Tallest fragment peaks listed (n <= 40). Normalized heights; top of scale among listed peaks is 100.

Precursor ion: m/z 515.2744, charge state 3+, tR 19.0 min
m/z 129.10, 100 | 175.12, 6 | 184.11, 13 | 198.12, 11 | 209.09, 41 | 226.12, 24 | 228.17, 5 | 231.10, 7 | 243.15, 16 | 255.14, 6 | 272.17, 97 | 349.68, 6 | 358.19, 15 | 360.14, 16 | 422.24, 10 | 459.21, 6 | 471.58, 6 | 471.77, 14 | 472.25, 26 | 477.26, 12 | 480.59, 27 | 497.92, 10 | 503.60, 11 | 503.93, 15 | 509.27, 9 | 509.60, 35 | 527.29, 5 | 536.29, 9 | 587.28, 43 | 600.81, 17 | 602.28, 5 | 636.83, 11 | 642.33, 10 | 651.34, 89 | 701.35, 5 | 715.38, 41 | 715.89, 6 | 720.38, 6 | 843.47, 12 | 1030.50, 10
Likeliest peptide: NKTEEVKKDAEPR (99%)
Modified residues: none
Molecular formula: C64H110N20O24
Error: +0.8 ppm
Share of listed intensity explained: 69%
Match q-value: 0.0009
What each peak is:
mz,ion
175.12,y1
226.12,b2-NH3
228.17,int VK
231.10,int TE
243.15,b2
255.14,y2-NH3
272.17,y2
349.68,y6-NH3²⁺
358.19,y6²⁺
360.14,int TEE
422.24,y7²⁺
459.21,int TEEV
471.77,y8²⁺
472.25,y4
477.26,y12³⁺
509.27,parent-H2O³⁺
509.60,parent-NH3³⁺
527.29,y9-H2O²⁺
536.29,y9²⁺
587.28,y5
600.81,y10²⁺
602.28,b5
636.83,b11²⁺
642.33,y11-H2O²⁺
651.34,y11²⁺
701.35,b6
715.38,y6
843.47,y7

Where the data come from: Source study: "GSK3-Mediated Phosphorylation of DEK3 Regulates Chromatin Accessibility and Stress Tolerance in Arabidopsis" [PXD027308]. Sampled organism(s): Arabidopsis thaliana. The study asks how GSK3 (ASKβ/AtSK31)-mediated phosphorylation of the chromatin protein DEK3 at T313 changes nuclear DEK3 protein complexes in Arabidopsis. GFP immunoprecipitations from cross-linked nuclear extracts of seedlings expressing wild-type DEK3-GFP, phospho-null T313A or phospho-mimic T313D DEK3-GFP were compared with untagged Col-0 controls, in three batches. The proteins had been digested by trypsin. MS2 spectra: HCD, acquired on Q Exactive.